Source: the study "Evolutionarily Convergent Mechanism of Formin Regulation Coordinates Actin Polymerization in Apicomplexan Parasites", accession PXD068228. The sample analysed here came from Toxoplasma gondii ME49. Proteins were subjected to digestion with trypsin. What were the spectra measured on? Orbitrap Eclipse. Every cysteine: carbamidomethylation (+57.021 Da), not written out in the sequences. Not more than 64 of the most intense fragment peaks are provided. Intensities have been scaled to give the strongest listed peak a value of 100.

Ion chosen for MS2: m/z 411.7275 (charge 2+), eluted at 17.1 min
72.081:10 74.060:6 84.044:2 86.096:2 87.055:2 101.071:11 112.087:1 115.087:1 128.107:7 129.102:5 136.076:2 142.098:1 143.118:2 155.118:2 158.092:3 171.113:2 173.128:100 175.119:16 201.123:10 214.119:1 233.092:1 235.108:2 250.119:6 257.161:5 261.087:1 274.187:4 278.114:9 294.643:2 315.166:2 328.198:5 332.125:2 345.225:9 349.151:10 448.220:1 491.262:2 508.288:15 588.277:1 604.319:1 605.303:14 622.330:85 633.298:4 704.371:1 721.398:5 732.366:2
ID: TVNYAVR 99%
Modifications: none | Elemental formula: C36H59N11O11 | Calculated monoisotopic mass: 821.4396 Da | Error: +1.1 ppm | Bonds covered: 6 of 6 | Source protein: Transmembrane protein (TGME49_311230, A0A125YPQ0) | Location: 3722-3728 | Neutral mass: 821.440 Da
Assignments:
- 173.128: a_2
- 622.330: y_5
- 175.119: y_1
- 508.288: y_4
- 605.303: y_5-NH3
- 349.151: int. NYA
- 201.123: b_2
- 72.081: V immonium
- 345.225: y_3
- 278.114: int. NY
- 250.119: int. NY-CO
- 74.060: a_1
- 721.398: y_6
- 328.198: y_3-NH3
- 257.161: y_2-NH3
- 274.187: y_2
- 158.092: y_1-NH3
- 136.076: Y immonium
- 143.118: int. AV-CO
- 491.262: y_4-NH3
- 171.113: int. AV
- 235.108: int. YA
- 315.166: b_3
- 87.055: N immonium
- 704.371: y_6-NH3
- 214.119: int. VN
- 448.220: int. VNYA
- 112.087: R-NH3 immonium